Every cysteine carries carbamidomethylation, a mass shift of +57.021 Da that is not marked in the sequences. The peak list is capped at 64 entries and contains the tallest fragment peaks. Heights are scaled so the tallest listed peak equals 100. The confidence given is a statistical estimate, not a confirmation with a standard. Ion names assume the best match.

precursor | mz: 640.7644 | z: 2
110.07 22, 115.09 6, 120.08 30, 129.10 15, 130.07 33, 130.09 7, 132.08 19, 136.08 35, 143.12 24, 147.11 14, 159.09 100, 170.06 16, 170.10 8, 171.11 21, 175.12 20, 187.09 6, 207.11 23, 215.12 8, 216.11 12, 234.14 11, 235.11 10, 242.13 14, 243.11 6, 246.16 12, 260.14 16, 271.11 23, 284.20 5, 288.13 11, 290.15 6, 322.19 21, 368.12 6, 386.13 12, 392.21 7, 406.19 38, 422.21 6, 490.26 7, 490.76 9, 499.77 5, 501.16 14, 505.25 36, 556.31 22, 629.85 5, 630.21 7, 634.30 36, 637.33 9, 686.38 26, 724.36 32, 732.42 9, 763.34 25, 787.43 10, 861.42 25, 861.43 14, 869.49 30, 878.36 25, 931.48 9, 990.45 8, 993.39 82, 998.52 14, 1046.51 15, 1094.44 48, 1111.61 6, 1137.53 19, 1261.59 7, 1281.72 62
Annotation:
159.09	Imm-W
175.12	y1
246.16	y2
260.14	a2
288.13	b2
406.19	y3
505.25	y4
634.30	y5
763.34	y6
878.36	y7
993.39	y8
1094.44	y9
Possible sequences:
  WTDDEEVCAR, 99%
PTMs: only the fixed ones | Monoisotopic mass: 1279.5139 Da | Mass error: +0.3 ppm | Explained intensity: 36% | Backbone bonds with an ion: 9 of 9 | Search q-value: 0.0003 | Taxon: Nematostella vectensis | Observed mass: 1279.514 Da | Stretches of unproven order: none

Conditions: Source organism: Nematostella vectensis. Proteolysis was carried out with trypsin. Acquired on Q Exactive. The peak lists were processed by MaxQuant, which moves fragments of known charge to their 1+ m/z.